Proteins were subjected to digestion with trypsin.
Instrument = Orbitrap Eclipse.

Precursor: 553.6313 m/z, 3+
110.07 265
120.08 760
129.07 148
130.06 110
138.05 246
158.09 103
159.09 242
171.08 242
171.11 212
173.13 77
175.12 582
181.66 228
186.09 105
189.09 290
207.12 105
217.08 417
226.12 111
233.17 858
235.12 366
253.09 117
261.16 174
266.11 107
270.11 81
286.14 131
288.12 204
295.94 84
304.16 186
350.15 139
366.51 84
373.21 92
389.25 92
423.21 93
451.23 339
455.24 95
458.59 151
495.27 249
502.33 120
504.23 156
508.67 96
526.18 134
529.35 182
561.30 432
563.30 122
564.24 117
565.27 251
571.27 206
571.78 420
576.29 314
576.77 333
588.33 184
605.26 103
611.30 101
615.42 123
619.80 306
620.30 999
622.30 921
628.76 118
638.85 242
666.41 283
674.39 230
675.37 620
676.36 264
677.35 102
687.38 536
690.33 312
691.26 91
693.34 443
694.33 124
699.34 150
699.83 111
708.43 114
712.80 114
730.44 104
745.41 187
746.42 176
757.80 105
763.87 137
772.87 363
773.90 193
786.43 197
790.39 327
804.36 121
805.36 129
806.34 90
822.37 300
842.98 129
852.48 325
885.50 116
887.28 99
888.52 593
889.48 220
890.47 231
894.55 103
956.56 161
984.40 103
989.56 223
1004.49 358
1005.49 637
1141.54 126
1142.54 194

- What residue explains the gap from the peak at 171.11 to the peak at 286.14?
  Difference 115.03, in line with aspartate (D) (residue mass 115.03).

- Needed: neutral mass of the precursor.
  Mass (neutral) 1657.872 Da, computed as (m/z − 1.00728) × 3.

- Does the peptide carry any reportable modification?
  None.

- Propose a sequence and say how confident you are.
  1) LGDPTSVHWHGIALR (99%)

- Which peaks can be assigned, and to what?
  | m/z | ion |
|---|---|
| 175.12 | y1 |
| 529.35 | y5 |
| 666.41 | y6 |
| 852.48 | y7 |
| 989.56 | y8 |
| 495.27 | y8^2+ |
| 588.33 | y10^2+ |
| 638.85 | y11^2+ |
| 687.38 | y12^2+ |
| 458.59 | y12^3+ |
| 171.11 | b2 |
| 286.14 | b3 |
| 571.27 | b6 |
| 158.09 | y1-NH3 |
| 677.35 | b13-H2O^2+ |
| 110.07 | H immonium |
| 159.09 | W immonium |
Likely co-fragmented peptide: IFGTPHDVDVGALC(cam)R (3+), giving b2 261.16, y5 576.29, y7 790.39, y9 1004.49, y10 1141.54